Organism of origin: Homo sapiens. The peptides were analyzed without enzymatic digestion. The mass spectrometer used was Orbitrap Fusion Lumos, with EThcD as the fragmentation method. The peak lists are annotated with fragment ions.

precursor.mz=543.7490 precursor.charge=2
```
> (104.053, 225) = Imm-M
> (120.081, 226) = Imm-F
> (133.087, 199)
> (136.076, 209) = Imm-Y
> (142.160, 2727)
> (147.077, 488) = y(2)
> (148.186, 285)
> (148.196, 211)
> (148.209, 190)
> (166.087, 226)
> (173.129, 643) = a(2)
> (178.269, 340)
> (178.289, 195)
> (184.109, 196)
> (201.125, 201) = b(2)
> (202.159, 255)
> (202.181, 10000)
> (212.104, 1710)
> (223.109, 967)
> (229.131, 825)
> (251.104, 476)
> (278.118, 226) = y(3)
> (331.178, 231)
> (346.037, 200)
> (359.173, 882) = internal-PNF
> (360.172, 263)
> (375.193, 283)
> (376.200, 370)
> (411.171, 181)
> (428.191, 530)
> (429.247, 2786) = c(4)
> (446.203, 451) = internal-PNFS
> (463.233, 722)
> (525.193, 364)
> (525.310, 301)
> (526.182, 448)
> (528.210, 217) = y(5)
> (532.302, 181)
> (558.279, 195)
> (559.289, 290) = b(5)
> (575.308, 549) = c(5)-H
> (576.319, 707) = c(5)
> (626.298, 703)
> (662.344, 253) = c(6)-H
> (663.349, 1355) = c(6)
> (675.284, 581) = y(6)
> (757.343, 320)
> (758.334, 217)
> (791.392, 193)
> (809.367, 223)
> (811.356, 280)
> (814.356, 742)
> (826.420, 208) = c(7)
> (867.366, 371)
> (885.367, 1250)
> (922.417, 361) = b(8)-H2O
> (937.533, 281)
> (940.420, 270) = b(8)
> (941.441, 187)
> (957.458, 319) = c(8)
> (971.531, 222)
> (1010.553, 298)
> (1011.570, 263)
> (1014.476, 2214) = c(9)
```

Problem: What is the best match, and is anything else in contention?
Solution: SIPNFSYMGA - 99%

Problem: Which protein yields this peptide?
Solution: Polyadenylate-binding protein-interacting protein 1 (PAIP1, Q9H074), residues 210 to 219.

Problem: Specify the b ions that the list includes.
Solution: b2, b5 and b8.

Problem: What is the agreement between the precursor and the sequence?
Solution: Compared with the calculated m/z (543.7499), the error amounts to -1.6 ppm.